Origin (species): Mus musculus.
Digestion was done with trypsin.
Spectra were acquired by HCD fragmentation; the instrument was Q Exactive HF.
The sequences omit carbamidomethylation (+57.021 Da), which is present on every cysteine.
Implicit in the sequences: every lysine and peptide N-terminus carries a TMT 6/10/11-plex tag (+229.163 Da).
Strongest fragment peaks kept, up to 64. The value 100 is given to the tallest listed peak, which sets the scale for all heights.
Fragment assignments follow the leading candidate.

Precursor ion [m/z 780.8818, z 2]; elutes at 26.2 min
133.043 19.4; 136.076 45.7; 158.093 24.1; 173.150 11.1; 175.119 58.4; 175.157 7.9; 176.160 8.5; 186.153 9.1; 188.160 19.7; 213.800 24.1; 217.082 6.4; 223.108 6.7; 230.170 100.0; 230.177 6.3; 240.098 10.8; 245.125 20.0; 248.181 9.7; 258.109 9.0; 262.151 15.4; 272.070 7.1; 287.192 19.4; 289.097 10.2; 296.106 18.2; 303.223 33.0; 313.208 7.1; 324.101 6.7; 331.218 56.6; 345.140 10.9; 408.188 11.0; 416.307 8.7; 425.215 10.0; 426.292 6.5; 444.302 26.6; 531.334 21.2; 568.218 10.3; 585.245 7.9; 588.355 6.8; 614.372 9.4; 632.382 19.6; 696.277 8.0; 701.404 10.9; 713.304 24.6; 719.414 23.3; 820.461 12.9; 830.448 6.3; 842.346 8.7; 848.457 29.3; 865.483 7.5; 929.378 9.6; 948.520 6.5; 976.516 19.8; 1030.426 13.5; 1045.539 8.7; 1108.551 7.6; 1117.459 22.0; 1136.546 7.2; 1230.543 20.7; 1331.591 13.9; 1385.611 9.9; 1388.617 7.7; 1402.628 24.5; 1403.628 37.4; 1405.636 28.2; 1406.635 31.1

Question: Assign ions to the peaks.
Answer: 133.04 imm(C(cam)), 136.08 imm(Y), 158.09 y1-NH3, 175.12 y1, 217.08 internal SE, 230.17 whole tag, 240.10 internal EQ-H2O, 245.13 y2-NH3, 258.11 internal EQ, 262.15 y2, 289.10 internal QC, 296.11 internal CY-CO, 303.22 a1, 324.10 internal CY, 331.22 b1, 345.14 internal SEQ, 408.19 y3-NH3, 416.31 a2, 425.22 y3, 426.29 b2-H2O, 444.30 b2, 531.33 b3, 568.22 y4-NH3, 585.25 y4, 614.37 b4-H2O, 632.38 b4, 696.28 y5-NH3, 701.40 b5-H2O, 713.30 y5, 719.41 b5, 820.46 a6, 830.45 b6-H2O, 842.35 y6, 848.46 b6, 929.38 y7, 948.52 a7, 976.52 b7, 1030.43 y8, 1108.55 a8, 1117.46 y9, 1136.55 b8, 1230.54 y10

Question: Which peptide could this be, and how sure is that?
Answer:
* TLSTSEQCYSR [99%]

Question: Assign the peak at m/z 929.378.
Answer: m/z: 929.378 | Ion: y7 | Description: the last 7 residues (SEQCYSR), charge 1+